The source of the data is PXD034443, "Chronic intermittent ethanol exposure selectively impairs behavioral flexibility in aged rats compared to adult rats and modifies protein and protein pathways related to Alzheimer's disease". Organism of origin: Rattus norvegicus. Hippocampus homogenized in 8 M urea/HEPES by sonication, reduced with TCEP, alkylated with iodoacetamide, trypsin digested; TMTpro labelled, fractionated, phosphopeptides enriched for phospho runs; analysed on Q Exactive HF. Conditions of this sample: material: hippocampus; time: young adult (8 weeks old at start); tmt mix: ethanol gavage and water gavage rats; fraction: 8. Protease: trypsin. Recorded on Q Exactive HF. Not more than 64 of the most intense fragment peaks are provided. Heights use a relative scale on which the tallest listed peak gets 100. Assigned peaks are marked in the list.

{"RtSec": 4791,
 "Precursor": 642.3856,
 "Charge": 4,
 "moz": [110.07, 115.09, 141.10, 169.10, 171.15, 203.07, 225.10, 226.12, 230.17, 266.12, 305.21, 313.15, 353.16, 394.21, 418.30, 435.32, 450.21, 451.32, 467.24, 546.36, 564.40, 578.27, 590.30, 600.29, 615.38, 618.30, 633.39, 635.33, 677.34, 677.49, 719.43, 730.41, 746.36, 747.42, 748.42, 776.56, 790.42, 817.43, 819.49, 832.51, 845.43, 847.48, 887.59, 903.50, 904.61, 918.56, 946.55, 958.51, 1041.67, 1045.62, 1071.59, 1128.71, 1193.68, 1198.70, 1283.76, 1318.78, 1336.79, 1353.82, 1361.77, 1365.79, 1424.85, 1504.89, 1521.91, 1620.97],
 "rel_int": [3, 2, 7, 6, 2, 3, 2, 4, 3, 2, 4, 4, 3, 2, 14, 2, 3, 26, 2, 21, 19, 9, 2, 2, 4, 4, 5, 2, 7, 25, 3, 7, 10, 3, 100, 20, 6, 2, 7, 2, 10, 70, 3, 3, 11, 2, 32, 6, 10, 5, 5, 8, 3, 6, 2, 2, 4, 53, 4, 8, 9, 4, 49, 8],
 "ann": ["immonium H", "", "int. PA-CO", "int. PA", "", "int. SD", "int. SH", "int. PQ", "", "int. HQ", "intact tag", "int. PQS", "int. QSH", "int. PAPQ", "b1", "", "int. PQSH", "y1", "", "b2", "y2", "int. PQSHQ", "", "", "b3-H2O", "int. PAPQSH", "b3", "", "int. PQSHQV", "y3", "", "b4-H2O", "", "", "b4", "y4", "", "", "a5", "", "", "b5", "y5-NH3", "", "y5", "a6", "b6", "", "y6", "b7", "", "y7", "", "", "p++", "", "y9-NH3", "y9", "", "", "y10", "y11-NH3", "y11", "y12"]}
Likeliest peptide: (tmtpro)-LQSDVVVPAPQSHQVLIK(tmtpro), 0.99
Mods: a TMTpro tag on the N-terminus and a TMTpro tag on K18; Chemical formula: C104[13C]14H198N26[15N]4O32; Precursor error: -0.3 ppm; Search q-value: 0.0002; Source protein: Quinone oxidoreductase (Cryz, Q6AYT0); Protein positions: 24-41; Protein's organism: Rattus norvegicus; Precursor neutral mass: 2565.513 Da; Residues the ladder does not order: P10-Q11